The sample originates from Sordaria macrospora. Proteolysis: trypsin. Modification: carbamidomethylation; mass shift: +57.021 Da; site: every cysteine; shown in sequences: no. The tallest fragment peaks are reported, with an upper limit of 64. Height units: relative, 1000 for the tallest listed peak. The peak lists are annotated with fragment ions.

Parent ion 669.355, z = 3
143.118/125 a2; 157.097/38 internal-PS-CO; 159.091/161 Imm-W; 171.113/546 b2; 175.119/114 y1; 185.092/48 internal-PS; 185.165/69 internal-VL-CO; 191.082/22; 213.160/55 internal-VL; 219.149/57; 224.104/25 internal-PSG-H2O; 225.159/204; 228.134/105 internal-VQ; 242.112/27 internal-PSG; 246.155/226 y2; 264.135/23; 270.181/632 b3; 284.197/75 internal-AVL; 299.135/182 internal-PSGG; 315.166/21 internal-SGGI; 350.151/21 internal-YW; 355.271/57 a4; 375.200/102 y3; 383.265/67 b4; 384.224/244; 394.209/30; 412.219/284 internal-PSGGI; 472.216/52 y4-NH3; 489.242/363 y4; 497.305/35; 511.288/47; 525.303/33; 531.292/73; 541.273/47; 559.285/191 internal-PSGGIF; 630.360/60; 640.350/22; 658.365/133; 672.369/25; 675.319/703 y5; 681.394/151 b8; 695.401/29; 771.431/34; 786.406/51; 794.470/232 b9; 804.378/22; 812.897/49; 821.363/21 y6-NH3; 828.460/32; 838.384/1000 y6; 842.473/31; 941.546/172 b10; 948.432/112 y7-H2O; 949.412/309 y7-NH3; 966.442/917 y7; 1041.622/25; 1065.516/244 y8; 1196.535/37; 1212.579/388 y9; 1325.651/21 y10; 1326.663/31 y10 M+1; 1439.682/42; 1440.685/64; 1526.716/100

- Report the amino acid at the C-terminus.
  Arginine (R)

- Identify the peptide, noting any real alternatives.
  1. VAVLPSGGIFVQYWNEAR (0.99)

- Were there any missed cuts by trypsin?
  Zero missed sites.

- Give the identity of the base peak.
  m/z 838.384 corresponds to y6, i.e. the last 6 residues (YWNEAR), charge 1+.

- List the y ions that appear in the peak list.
  y1, y2, y3, y4, y5, y6, y7, y8, y9 and y10.